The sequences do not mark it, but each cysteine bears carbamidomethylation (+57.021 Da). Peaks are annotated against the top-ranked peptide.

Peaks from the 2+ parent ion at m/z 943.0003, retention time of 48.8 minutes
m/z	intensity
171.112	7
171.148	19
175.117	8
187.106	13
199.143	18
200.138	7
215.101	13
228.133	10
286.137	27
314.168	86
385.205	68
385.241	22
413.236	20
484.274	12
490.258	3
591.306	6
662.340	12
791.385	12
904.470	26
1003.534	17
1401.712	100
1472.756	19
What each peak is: y5 = 490.258 | y6 +T = 591.306 | y7 +A = 662.340 | y8 +E = 791.385 | y9 +I = 904.470 | y10 +V = 1003.534 | y14 = 1401.712 | y15 +A = 1472.756 | b2 +VV = 199.143 | b3 +D = 314.168 | b4 +V = 413.236 | b5 +A = 484.274 | y2-NH3 = 187.106 | a2 = 171.148 | a4 = 385.241 | VA internal = 171.112 | VD internal = 215.101 | DVA internal = 286.137 | VDVA internal = 385.205
Assignment: VVDVAPDSVVIEATGTQGK
Conf.: high, 99%
Elemental formula: C81H137N21O30; Cleavages seen: 10 of 18; Order not fixed by the main ion series: P6-V9, G15-K19

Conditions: Ancient dental calculus from individuals of the western Eurasian steppe, from the Eneolithic to the Late Bronze Age, was analysed by shotgun palaeoproteomics. The aim was to detect dietary milk proteins and their animal source, and to test whether dairying began at the start of the Early Bronze Age. Each run is one individual's calculus extract. Conditions of this sample: organism: Homo sapiens; material: dental calculus (ancient). Enzyme used for proteolysis: trypsin. Analysis was carried out on Q Exactive HF.